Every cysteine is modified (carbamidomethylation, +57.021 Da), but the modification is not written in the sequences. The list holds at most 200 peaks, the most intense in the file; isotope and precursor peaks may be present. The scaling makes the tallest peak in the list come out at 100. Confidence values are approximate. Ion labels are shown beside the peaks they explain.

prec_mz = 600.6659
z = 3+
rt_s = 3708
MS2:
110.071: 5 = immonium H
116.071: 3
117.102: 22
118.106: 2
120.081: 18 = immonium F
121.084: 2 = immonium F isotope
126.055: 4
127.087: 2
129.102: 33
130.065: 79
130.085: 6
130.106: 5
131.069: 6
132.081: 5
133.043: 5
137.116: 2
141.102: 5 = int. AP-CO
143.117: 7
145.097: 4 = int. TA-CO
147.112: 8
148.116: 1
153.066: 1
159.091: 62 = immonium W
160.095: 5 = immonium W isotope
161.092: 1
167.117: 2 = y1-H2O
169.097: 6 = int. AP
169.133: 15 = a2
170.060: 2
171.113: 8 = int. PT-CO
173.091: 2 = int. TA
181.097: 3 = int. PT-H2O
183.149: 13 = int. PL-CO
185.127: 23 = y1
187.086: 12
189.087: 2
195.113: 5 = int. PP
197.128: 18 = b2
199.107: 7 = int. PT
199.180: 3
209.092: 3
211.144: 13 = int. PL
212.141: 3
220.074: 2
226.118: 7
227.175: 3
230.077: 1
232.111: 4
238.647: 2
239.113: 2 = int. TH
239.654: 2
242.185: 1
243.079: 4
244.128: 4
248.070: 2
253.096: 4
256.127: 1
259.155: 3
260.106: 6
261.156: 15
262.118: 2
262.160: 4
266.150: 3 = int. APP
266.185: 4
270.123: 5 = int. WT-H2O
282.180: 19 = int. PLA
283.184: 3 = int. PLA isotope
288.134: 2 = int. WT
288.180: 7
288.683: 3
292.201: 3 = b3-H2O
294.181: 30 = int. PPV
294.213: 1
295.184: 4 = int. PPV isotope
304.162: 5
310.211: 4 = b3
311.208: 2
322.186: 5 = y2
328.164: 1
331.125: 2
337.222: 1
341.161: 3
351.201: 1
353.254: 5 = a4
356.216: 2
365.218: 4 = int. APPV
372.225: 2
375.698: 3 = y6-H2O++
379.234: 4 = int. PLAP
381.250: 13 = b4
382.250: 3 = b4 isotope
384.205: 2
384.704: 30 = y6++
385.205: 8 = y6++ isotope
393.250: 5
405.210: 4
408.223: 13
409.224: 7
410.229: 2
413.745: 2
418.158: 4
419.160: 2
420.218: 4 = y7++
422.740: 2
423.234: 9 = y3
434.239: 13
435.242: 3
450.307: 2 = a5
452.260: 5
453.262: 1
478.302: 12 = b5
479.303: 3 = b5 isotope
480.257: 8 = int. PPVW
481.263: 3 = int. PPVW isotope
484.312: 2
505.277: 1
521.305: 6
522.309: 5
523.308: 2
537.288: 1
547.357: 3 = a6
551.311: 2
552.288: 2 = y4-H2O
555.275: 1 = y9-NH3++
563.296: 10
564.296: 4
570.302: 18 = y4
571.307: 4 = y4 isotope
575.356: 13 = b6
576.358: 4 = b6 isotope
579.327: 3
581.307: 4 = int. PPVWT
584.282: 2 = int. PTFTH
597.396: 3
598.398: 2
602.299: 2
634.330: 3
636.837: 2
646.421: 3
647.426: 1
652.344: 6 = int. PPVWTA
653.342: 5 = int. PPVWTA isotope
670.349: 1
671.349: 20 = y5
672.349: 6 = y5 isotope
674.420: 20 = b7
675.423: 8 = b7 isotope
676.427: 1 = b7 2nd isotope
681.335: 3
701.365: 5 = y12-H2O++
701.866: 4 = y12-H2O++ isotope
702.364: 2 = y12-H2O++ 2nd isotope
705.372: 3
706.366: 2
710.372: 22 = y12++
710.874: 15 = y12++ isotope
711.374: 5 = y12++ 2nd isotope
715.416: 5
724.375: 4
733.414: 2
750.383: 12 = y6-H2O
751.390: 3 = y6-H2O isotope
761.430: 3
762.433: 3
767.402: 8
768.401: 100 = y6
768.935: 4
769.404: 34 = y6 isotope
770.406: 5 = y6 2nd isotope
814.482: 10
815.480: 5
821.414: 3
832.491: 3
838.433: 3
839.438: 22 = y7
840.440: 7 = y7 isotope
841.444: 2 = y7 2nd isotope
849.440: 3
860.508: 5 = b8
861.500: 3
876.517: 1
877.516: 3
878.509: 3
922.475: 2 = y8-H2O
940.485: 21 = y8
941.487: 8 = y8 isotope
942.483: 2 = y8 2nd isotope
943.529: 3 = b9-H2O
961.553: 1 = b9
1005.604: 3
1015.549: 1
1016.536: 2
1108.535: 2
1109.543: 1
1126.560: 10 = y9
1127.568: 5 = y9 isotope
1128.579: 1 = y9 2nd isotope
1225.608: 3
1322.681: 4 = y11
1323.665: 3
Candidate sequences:
- VPLAPPVWTAPTFTHR(+10.01) [98%]
Modified residues: a heavy SILAC label on R16
Error: +0.0 ppm
Intensity explained: 61%
Bond coverage: 14 of 15
From protein: TATA box-binding protein-associated factor RNA polymerase I subunit C (TAF1C, Q15572)
Neutral mass: 1798.976 Da
Residues the ladder does not order: V1-P2

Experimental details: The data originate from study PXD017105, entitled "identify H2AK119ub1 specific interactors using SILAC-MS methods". Sample origin: Homo sapiens. The study seeks nuclear proteins that bind specifically to nucleosomes carrying H2A lysine 119 monoubiquitination. Immobilised unmodified H2A or H2AK119ub1 mononucleosomes were incubated with SILAC light or heavy 293T nuclear extracts, and the pull-downs were combined and analysed in forward and label-swapped reverse experiments, each in duplicate. SILAC-labelled 293T nuclear extract; pull-down with biotinylated H2A or H2AK119ub1 mononucleosomes on streptavidin beads; light and heavy eluates combined, in-gel digested; nano-LC-MS/MS on Easy nLC 1000 with Q Exactive. Digest: trypsin. Spectra were acquired by HCD fragmentation; the instrument was Q Exactive.